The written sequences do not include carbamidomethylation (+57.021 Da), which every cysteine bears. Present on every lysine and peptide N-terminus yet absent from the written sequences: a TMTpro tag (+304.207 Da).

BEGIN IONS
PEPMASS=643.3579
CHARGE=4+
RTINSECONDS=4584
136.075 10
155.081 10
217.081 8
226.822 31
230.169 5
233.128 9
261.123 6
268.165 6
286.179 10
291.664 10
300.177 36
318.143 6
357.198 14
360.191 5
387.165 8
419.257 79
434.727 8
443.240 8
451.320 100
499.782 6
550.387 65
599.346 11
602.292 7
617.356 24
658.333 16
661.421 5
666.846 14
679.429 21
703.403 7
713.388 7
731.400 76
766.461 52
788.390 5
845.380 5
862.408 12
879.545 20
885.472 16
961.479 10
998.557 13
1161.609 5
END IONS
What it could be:
  NPTNPGLYNGPYVISEVK, 0.95
Chemical formula: C105[13C]14H186N24[15N]4O34
Error: -0.5 ppm
Matched intensity: 74%
Cleavages seen: 11 of 17
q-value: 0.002
Protein match: ABC transporter, substrate binding protein (appA, Q6ML31)
Organism: Bdellovibrio bacteriovorus
Interpreted peaks:
451.320  y1
419.257  b1
731.400  b4
550.387  y2
766.461  y4
617.356  b3
679.429  y3
879.545  y5
885.472  b6
998.557  b7
599.346  b3-H2O
155.081  internal-PG
136.075  imm(Y)
233.128  internal-PY-CO
217.081  internal-SE
703.403  a4
713.388  b4-H2O
602.292  internal-PGLYNG
318.143  internal-GPY
261.123  internal-PY
268.165  internal-PGL
661.421  y3-H2O
360.191  internal-PYV
1161.609  b8

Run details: Proteolysis was carried out with trypsin. Recorded on Orbitrap Fusion Lumos.